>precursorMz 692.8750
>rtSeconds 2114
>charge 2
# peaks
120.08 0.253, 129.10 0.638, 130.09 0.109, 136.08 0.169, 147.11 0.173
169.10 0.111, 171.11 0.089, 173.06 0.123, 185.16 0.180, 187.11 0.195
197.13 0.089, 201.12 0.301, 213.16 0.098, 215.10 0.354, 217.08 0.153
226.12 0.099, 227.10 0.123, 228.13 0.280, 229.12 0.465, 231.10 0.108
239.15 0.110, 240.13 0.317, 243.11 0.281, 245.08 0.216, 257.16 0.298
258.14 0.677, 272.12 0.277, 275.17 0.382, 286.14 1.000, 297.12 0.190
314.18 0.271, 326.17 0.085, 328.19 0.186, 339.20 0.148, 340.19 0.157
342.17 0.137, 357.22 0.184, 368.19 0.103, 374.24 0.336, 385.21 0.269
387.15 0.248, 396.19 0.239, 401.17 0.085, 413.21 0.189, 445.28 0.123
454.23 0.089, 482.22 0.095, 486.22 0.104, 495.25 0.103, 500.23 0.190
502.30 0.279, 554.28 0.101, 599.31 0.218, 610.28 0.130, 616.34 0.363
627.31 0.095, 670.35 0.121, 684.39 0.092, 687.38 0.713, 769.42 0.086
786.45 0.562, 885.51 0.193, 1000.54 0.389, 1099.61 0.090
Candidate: GDIVDVVANGAVQK
ID confidence: 99%
Elemental formula: C59H101N17O21 | Calculated monoisotopic mass: 1383.7358 Da | Explained intensity: 67% | Neutral mass: 1383.735 Da | Order taken from the database: G1-D2
Peak annotations: 286.14 (b3), 687.38 (y7), 258.14 (a3), 129.10 (y1-H2O), 786.45 (y8), 229.12 (int. DI), 1000.54 (y10), 275.17 (y2), 616.34 (y6), 215.10 (int. VD), 374.24 (y3), 201.12 (int. DI-CO), 257.16 (y2-H2O), 243.11 (int. ANG), 228.13 (int. VQ), 502.30 (y5), 385.21 (b4), 187.11 (int. VD-CO), 885.51 (y9), 500.23 (b5), 328.19 (int. DIV), 357.22 (y3-NH3), 185.16 (int. IV-CO), 147.11 (y1), 173.06 (b2), 445.28 (y4), 670.35 (y7-NH3), 130.09 (y1-NH3), 213.16 (int. IV), 482.22 (b5-H2O), 1099.61 (y11), 171.11 (int. VA)

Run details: Sample conditions: organism: Alternaria alternata; material: resting conidia. The protease here was trypsin. Spectra were acquired on Q Exactive.